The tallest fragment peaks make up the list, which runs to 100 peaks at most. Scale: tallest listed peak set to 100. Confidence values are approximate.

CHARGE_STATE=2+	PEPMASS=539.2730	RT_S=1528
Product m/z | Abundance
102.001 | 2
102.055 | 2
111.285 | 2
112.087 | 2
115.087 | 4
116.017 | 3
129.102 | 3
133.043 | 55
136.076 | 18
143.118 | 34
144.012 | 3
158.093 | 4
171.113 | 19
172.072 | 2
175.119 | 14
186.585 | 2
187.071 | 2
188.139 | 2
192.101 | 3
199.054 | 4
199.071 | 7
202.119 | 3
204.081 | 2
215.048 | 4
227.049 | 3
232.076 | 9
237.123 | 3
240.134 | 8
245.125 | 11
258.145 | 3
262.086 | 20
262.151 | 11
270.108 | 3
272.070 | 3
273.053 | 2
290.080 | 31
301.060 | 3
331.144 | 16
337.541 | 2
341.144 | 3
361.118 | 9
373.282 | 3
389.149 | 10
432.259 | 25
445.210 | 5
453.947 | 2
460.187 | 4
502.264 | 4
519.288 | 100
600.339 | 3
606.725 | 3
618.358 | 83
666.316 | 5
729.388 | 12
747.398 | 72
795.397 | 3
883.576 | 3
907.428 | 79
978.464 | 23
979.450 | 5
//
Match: VAC[Carbamidomethyl]EVSGISR
Reliability: very strong
Other possibilities: nothing close
Modified residues: carbamidomethylation on C3
Precursor mass error: +2.8 ppm
Share of listed intensity explained: 86%
Bonds covered: 8 of 9
Measured neutral mass: 1076.531 Da
Interpreted peaks: 102.055: E immonium, 112.087: R-NH3 immonium, 133.043: C(cam) immonium, 143.118: a2, 158.093: y1-NH3, 171.113: b2, 175.119: y1, 204.081: AC[Carbamidomethyl]-CO internal, 232.076: AC[Carbamidomethyl] internal, 240.134: SGI-H2O internal, 245.125: y2-NH3, 258.145: SGI internal, 262.086: C[Carbamidomethyl]E-CO internal, 262.151: y2, 272.070: C[Carbamidomethyl]E-H2O internal, 290.080: C[Carbamidomethyl]E internal, 331.144: b3, 361.118: AC[Carbamidomethyl]E internal, 389.149: C[Carbamidomethyl]EV internal, 432.259: y4, 445.210: y8-H2O^2+, 460.187: b4, 502.264: y5-NH3, 519.288: y5, 618.358: y6, 729.388: y7-H2O, 747.398: y7, 907.428: y8, 978.464: y9

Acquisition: Conditions of this sample: organism: Treponema pedis; material: cell pellet. Enzyme: trypsin. Measured on Q Exactive.